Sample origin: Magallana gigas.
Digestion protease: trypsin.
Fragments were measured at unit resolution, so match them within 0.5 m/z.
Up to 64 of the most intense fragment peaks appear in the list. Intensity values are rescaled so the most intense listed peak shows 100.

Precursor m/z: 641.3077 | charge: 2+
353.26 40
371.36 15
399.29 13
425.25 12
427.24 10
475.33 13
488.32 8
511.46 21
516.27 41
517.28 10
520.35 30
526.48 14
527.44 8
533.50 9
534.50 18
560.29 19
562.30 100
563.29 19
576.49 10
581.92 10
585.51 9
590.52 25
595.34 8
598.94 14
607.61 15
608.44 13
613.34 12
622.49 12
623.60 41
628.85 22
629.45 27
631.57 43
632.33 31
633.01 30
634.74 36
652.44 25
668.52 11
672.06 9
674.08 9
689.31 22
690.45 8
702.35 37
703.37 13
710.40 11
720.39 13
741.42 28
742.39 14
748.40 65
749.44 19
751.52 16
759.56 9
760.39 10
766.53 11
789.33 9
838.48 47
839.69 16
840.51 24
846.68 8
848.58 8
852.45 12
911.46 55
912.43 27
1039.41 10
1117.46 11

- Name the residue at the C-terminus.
  Lysine (K)

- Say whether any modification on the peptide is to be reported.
  No modification to report.

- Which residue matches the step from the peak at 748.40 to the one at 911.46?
  It works out to 163.06, which fits tyrosine (Y) (residue mass 163.06).

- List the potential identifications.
  ELQYWSEQAK, 0.99

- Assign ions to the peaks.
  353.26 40 b(3)-H2O
371.36 15 b(3)
399.29 13 ?
425.25 12 ?
427.24 10 ?
475.33 13 y(4)
488.32 8 ?
511.46 21 ?
516.27 41 b(4)-H2O
517.28 10 ?
520.35 30 y(8) 2+
526.48 14 ?
527.44 8 ?
533.50 9 ?
534.50 18 ?
560.29 19 ?
562.30 100 y(5)
563.29 19 y(5) 13C
576.49 10 ?
581.92 10 ?
585.51 9 ?
590.52 25 ?
595.34 8 ?
598.94 14 ?
607.61 15 ?
608.44 13 ?
613.34 12 ?
622.49 12 ?
623.60 41 ?
628.85 22 ?
629.45 27 ?
631.57 43 ?
632.33 31 ?
633.01 30 ?
634.74 36 ?
652.44 25 ?
668.52 11 ?
672.06 9 ?
674.08 9 ?
689.31 22 ?
690.45 8 ?
702.35 37 b(5)-H2O
703.37 13 ?
710.40 11 ?
720.39 13 b(5)
741.42 28 ?
742.39 14 ?
748.40 65 y(6)
749.44 19 y(6) 13C
751.52 16 ?
759.56 9 ?
760.39 10 ?
766.53 11 ?
789.33 9 b(6)-H2O
838.48 47 ?
839.69 16 ?
840.51 24 ?
846.68 8 ?
848.58 8 ?
852.45 12 ?
911.46 55 y(7)
912.43 27 y(7) 13C
1039.41 10 y(8)
1117.46 11 b(9)-H2O